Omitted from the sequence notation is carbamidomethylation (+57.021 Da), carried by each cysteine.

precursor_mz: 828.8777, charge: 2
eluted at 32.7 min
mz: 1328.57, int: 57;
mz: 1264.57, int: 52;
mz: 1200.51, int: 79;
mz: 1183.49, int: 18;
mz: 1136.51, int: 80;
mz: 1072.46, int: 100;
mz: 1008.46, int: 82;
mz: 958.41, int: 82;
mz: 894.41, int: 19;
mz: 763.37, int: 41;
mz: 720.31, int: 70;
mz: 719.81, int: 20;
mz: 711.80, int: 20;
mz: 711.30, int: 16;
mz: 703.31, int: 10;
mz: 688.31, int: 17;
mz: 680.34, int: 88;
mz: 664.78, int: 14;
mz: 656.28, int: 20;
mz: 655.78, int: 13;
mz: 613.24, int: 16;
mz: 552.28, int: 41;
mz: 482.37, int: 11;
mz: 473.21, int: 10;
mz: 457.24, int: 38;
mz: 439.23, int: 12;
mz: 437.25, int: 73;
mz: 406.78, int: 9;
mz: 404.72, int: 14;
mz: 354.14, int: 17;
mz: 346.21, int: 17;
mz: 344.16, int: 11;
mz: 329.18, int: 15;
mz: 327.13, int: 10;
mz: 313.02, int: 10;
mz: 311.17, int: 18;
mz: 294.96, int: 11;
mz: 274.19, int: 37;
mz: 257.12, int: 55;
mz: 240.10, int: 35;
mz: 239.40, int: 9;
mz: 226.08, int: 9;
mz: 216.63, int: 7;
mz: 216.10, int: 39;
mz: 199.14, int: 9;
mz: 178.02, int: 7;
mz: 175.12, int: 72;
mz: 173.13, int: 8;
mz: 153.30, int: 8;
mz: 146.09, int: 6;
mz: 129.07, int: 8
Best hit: LSQQQNMM[+15.9949]QDYVR, probability 0.55; or LSQQQNM[+15.9949]MQDYVR, probability 0.40
Protein: Histone-arginine methyltransferase CARM1 (CARM1, Q86X55) | Taxon: Homo sapiens | Measured neutral mass: 1655.741 Da
Fragment assignments for the first candidate: 173.13 a(2)+, 175.12 y(1)+, 216.10 SQ internal, 257.12 QQ internal, 274.19 y(2)+, 311.17 b(3)-H2O+, 329.18 b(3)+, 344.16 SQQ internal, 437.25 y(3)+, 439.23 b(4)-H2O+, 457.24 b(4)+, 552.28 y(4)+, 655.78 y(10)-H2O++, 656.28 y(10)-NH3++, 664.78 y(10)++, 680.34 y(5)+, 719.81 y(11)-H2O++, 720.31 y(11)-NH3++, 763.37 y(6)-CH4SO+, 894.41 y(7)-CH4SO+, 958.41 y(7)+, 1008.46 y(8)-CH4SO+, 1072.46 y(8)+, 1136.51 y(9)-CH4SO+, 1183.49 y(9)-NH3+, 1200.51 y(9)+, 1264.57 y(10)-CH4SO+, 1328.57 y(10)+

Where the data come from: The sample originates from Homo sapiens. Fragmentation was carried out by HCD.